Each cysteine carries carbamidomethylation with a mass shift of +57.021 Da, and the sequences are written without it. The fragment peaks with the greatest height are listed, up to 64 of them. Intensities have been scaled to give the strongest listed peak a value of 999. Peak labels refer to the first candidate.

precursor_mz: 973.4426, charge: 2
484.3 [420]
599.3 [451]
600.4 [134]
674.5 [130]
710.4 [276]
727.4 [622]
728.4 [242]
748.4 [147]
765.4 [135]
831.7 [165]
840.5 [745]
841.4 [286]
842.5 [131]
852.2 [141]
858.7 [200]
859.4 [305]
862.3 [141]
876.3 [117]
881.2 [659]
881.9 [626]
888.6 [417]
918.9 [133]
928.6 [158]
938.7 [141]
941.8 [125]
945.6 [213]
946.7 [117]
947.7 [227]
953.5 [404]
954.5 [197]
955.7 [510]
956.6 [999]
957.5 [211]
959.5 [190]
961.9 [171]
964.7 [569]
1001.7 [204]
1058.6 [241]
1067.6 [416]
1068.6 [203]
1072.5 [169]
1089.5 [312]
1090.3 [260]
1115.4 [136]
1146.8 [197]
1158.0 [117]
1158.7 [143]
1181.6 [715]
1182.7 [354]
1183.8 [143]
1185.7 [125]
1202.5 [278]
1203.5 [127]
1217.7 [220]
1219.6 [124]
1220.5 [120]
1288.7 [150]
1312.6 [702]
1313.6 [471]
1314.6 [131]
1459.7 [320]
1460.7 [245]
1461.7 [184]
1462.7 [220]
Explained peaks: y4 (484.3); y5 (599.3); y6 (727.4); y7 (840.5); y8 (953.5); y9 (1067.6); y10 (1181.6); y11 (1312.6); y12 (1459.7); y14 2+ (852.2); b6 (765.4); b10 (1219.6); b12 (1462.7); y6-NH3 (710.4); b7-NH3 (862.3); b9-NH3 (1089.5); b10-NH3 (1202.5); p-H2O 2+ (964.7); y5 isotope (600.4); y6 isotope (728.4); y7 isotope (841.4); y8 isotope (954.5); y9 isotope (1068.6); b9-NH3 isotope (1090.3); y10 isotope (1182.7); b10-NH3 isotope (1203.5); b10 isotope (1220.5); y11 isotope (1313.6); y12 isotope (1460.7)
Proposed peptide: WGNEFMNNLLQDSYSK - 99%
Mods: none; Calculated monoisotopic mass: 1944.8676 Da; Explained intensity: 54%; Bond coverage: 10 of 15; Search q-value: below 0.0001; Order taken from the database: W1-G2, N3-E4, S13-K16

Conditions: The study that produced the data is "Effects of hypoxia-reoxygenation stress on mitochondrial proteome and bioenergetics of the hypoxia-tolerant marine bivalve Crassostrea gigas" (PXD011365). Organism(s): Magallana gigas. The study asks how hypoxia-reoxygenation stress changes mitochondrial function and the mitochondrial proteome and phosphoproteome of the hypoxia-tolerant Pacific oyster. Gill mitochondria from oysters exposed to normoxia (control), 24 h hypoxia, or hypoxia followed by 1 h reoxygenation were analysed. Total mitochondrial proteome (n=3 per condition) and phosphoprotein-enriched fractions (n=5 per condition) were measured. The sample: material: gill mitochondria; extract: phosphoprotein-enriched mitochondrial proteins. Proteolytic enzyme: trypsin. Fragment tolerance: 0.5 m/z.